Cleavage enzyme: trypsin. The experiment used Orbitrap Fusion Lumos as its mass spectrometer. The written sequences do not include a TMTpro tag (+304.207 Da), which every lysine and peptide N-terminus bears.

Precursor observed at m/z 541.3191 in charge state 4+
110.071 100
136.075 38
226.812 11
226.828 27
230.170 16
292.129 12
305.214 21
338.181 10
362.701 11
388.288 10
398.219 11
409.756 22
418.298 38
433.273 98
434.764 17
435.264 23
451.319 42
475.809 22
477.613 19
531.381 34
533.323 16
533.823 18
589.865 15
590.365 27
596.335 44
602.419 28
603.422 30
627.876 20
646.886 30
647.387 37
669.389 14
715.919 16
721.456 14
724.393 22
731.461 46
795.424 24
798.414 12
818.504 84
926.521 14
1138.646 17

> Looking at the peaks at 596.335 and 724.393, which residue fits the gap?
For a gap of 128.058, the match is glutamine (Q), with residue mass 128.059.

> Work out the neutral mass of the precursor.
2161.247 Da; that is (m/z − 1.00728) times 4.

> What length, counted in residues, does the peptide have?
Residues: 15.

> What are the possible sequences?
QYQAIVLSHPGGGVK
Confidence: 0.99

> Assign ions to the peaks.
110.07 Imm-H | 136.08 Imm-Y | 292.13 internal YQ | 305.21 cleaved tag | 338.18 internal LSH | 409.76 y6++ | 433.27 b1+ | 451.32 y1+ | 596.34 b2+ | 627.88 y10++ | 721.46 y5+ | 724.39 b3+ | 795.42 b4+ | 818.50 y6+ | 1138.65 y9-NH3+

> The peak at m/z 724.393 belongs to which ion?
You are looking at b3+ at m/z 724.393, which corresponds to the first 3 residues (QYQ), charge 1+.